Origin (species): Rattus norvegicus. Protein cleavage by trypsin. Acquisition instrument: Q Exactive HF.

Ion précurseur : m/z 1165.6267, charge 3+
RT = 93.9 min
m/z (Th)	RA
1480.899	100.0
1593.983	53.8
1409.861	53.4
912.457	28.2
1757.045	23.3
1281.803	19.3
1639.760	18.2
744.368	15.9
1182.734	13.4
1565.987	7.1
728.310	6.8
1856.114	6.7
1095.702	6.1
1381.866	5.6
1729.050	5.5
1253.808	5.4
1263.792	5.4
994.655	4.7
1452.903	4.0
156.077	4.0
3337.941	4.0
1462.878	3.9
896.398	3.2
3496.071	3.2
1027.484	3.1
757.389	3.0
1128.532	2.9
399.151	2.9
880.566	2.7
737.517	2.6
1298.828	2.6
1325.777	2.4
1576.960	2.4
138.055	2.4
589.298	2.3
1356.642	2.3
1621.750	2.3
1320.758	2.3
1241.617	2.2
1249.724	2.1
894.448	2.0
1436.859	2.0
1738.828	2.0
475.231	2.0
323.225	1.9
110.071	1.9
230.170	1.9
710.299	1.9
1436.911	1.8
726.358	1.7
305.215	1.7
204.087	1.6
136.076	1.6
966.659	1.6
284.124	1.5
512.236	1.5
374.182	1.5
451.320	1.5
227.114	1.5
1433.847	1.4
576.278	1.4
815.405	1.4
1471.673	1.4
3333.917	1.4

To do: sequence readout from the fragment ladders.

The precursor ion (m/z 1165.6267, charge 3+) has a neutral mass of 3493.858 Da.

The y series goes from the C-terminus, and its starting value is water plus a proton (19.018):
y1 156.077: +137.059 = H
y2 227.114: +71.037 = A
y3 374.182: +147.068 = F
y4 475.231: +101.049 = T
y5 576.278: +101.047 = T
y7 744.368: +168.090 = maybe A + P; order not shown
y8 815.405: +71.037 = A
y9 912.457: +97.052 = P
y10 1027.484: +115.027 = D
y11 1128.532: +101.048 = T
y12 1241.617: +113.085 = L/I
y13 1356.642: +115.025 = D
y14 1471.673: +115.031 = D
y16 1639.760: +168.087 = maybe A + P; order not shown
y17 1738.828: +99.068 = V
From: last y ion; to: whole peptide (MH+); difference: 1756.04 = a gap that this step does not resolve

We read the b series from the N-terminus, starting from a proton (1.007):
b1 737.517: +736.510 = K(+304.21) with the terminal +304.21
b(n) 994.655: +257.138 = maybe R + T; order not shown
b(n) 1095.702: +101.047 = T
b(n) 1182.734: +87.032 = S
b(n) 1281.803: +99.069 = V
b(n) 1409.861: +128.058 = Q
b(n) 1480.899: +71.038 = A
b(n) 1593.983: +113.084 = L/I
b(n) 1757.045: +163.062 = Y
b(n) 1856.114: +99.069 = V

Reading, N- to C-terminus: [TMTpro]-K[TMTpro][gap 257.138]TSVQALYV[gap 168.087]DDLTDPA[gap 168.090]TTFAH (unresolved stretches are given as masses). Each L may be isoleucine.

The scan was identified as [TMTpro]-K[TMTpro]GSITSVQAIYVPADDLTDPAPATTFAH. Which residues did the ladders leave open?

GSI weighs 257.138, for the gap of 257.138.
PA weighs 168.090, for the gap of 168.087.
PA weighs 168.090, for the gap of 168.090.
Total: 3493.859 Da calculated, 3493.858 Da from the precursor.

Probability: 99%
Peaks accounted for:
imm. H: 110.071
imm. Y: 136.076
y1: 156.077
y2: 227.114
int. PAD: 284.124
cleaved tag: 305.215
y3: 374.182
int. PADD: 399.151
y4: 475.231
int. PADDL: 512.236
y5: 576.278
int. PATTFA: 589.298
y7-H2O: 726.358
b1: 737.517
y7: 744.368
y8: 815.405
y9-H2O: 894.448
y9: 912.457
a4: 966.659
b4: 994.655
y10: 1027.484
b5: 1095.702
y11: 1128.532
b6: 1182.734
y12: 1241.617
a7: 1253.808
b7-H2O: 1263.792
b7: 1281.803
y13: 1356.642
a8: 1381.866
b8: 1409.861
a9: 1452.903
b9-H2O: 1462.878
y14: 1471.673
b9: 1480.899
a10: 1565.987
b10-NH3: 1576.960
b10: 1593.983
y16-H2O: 1621.750
y16: 1639.760
a11: 1729.050
y17: 1738.828
b11: 1757.045
b12: 1856.114